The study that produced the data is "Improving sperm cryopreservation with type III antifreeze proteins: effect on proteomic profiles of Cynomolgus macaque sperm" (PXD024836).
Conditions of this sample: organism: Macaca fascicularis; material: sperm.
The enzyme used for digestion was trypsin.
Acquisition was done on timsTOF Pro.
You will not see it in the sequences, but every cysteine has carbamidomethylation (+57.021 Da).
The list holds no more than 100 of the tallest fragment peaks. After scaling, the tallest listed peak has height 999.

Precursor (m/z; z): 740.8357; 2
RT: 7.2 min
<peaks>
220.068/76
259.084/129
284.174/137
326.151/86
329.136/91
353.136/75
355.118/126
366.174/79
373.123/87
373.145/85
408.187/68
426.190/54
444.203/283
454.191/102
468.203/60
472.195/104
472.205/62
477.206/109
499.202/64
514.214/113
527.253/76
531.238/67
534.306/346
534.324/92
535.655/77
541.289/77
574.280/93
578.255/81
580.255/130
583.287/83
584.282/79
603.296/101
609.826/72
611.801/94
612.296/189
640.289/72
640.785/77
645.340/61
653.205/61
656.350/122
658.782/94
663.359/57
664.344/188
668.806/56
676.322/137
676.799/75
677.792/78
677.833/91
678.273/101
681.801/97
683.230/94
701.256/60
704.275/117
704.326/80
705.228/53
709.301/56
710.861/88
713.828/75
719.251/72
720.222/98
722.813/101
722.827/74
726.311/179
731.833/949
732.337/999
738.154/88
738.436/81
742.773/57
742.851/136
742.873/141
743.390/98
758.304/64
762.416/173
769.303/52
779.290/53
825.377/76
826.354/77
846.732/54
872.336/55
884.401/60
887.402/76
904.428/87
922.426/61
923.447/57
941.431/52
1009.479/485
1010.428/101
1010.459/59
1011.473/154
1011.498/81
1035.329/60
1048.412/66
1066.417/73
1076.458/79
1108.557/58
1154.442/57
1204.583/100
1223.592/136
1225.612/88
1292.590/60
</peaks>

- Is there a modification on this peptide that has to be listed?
  Nope.

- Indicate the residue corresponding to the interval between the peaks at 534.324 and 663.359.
  The separation is 129.035, consistent with glutamate (E) at residue mass 129.043.

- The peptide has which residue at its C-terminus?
  That is lysine (K).

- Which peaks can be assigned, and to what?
  y2	284.174
y4	534.324
y5	663.359
y6	762.416
y8	1009.479
y9	1108.557
y10++	583.287
y11++	611.801
y12++	676.322
b5	472.205
y5-H2O	645.340
y7-H2O	904.428
y10-H2O++	574.280
y11-H2O	1204.583
y11-NH3++	603.296
b4-H2O	355.118
b5-H2O	454.191
b7-H2O	701.256
b10-H2O	1066.417
b12-H2O++	658.782
precursor-H2O++	731.833
precursor-NH3++	732.337
int VEH	366.174

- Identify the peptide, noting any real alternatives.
  EEGGVSCVEHLHK, probability 99%

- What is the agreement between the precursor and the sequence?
  Calculated m/z: 740.8461; error: -14.0 ppm.

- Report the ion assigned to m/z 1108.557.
  The peak at m/z 1108.557 is the ion y9, which here means the last 9 residues (VSCVEHLHK), charge 1+.

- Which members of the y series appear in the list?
  y2, y4, y5, y6, y8, y9, y10, y11 and y12.

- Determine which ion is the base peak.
  The signal at m/z 732.337 corresponds to precursor-NH3++, namely the whole peptide after loss of ammonia.